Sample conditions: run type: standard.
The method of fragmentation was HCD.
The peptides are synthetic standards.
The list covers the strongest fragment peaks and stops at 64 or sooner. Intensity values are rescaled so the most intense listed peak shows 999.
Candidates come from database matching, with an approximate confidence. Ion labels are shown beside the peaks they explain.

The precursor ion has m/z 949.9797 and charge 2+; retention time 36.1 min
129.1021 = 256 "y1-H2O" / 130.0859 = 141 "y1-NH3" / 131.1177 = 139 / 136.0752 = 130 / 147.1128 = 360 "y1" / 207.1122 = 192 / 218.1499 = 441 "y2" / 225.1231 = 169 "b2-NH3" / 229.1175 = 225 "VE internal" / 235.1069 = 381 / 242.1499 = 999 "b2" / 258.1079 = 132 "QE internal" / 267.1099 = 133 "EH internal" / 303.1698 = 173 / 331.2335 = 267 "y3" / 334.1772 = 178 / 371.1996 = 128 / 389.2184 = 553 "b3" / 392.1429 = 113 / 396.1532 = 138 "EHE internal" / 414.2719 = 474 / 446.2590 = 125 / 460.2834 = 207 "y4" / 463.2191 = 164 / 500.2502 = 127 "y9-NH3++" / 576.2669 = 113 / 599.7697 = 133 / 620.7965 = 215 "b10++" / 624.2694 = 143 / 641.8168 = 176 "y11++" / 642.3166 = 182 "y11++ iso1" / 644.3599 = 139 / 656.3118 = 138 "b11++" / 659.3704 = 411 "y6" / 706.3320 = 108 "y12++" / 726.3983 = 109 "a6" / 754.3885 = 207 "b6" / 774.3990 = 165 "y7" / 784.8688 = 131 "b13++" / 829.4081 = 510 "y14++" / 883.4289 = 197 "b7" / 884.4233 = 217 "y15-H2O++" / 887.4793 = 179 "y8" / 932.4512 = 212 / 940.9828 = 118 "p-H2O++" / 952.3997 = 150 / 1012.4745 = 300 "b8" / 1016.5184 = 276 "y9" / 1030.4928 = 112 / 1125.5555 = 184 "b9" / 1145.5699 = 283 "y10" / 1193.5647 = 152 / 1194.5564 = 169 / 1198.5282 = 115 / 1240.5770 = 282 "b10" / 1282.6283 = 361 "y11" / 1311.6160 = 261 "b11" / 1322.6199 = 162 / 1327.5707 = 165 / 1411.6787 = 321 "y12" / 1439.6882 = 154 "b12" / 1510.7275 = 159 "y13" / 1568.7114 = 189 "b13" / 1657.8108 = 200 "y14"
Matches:
1. IQFVEHEELDAQELAK (0.99)
Modified residues: none
Formula: C84H131N21O29
Monoisotopic mass: 1897.9422 Da
Precursor mass error: +1.4 ppm
Observed mass: 1897.945 Da